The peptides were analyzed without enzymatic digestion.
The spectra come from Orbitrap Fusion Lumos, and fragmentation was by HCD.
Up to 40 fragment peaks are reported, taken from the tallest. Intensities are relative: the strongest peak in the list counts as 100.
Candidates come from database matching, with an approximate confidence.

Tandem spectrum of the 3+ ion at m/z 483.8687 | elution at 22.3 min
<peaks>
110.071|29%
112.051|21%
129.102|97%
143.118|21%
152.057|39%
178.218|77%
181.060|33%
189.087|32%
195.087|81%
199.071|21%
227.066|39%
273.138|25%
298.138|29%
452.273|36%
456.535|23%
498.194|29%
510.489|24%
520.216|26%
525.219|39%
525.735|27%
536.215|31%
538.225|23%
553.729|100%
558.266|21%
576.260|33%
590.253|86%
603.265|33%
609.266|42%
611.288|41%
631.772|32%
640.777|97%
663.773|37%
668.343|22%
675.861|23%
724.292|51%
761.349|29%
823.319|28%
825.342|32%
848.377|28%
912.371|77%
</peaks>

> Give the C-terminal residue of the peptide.
That is serine (S).

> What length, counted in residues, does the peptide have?
13 amino acid residues.

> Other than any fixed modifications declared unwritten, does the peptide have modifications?
Yes, as follows: oxidation on M12.

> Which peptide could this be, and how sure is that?
EDVGHSTDAREM(+15.99)S - high

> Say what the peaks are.
  110.07 H immonium
  189.09 y2-CH4SO
  195.09 internal GH
  227.07 b2-H2O
  520.22 b5-H2O
  525.22 y9 2+
  525.74 b10-H2O 2+
  538.23 b5
  553.73 y10 2+
  590.25 b11-H2O 2+
  603.27 y11 2+
  609.27 y5
  663.77 b12-H2O 2+
  724.29 y6
  823.32 b8-H2O
  825.34 y7
  848.38 y8-CH4SO
  912.37 b9

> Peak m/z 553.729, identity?
Assignment for m/z 553.729: y10 2+, i.e. the last 10 residues (GHSTDAREMS), charge 2+.

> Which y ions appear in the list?
y5, y6, y7, y9, y10 and y11.

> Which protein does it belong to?
Cytochrome b5 (CYB5A, P00167), residues 64 to 76.